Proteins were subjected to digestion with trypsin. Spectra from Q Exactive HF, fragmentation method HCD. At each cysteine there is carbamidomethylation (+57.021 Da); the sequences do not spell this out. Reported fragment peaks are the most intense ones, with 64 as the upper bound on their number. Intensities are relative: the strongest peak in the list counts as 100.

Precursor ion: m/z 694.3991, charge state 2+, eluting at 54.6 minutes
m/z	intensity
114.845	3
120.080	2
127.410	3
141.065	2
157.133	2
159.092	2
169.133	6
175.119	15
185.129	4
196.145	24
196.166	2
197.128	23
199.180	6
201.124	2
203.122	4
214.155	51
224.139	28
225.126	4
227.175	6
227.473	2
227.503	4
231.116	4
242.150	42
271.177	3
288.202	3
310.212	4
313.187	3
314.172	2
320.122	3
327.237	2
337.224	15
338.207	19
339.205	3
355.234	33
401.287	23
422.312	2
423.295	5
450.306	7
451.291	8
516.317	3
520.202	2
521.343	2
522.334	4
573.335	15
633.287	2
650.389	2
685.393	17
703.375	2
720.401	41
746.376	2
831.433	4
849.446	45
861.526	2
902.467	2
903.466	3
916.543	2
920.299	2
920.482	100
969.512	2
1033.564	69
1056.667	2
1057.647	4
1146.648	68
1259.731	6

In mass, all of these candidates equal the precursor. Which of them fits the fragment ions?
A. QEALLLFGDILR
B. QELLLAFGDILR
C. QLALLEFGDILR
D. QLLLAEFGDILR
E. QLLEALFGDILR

The answer is QLLLAEFGDILR, option D. Number of matched b and y ions: 7 for A, 7 for B, 11 for C, 13 for D and 11 for E.

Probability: 0.99
Labelled peaks: y1 (175.119) | y2 (288.202) | y3 (401.287) | y4 (516.317) | y5 (573.335) | y6 (720.401) | y7 (849.446) | y8 (920.482) | y9 (1033.564) | y10 (1146.648) | y11 (1259.731) | b2 (242.150) | b3 (355.234) | y2-NH3 (271.177) | y6-NH3 (703.375) | y7-H2O (831.433) | y8-H2O (902.467) | b2-H2O (224.139) | b2-NH3 (225.126) | b3-H2O (337.224) | b3-NH3 (338.207) | b4-H2O (450.306) | b4-NH3 (451.291) | b5-H2O (521.343) | b5-NH3 (522.334) | b6-H2O (650.389) | b9-H2O (969.512) | a2 (214.155) | a3 (327.237) | precursor-H2O^2 (685.393) | int. LA-CO (157.133) | int. LA (185.129) | int. LL-CO (199.180) | int. LL (227.175) | int. LAE (314.172) | int. FGD (320.122) | immonium F (120.080)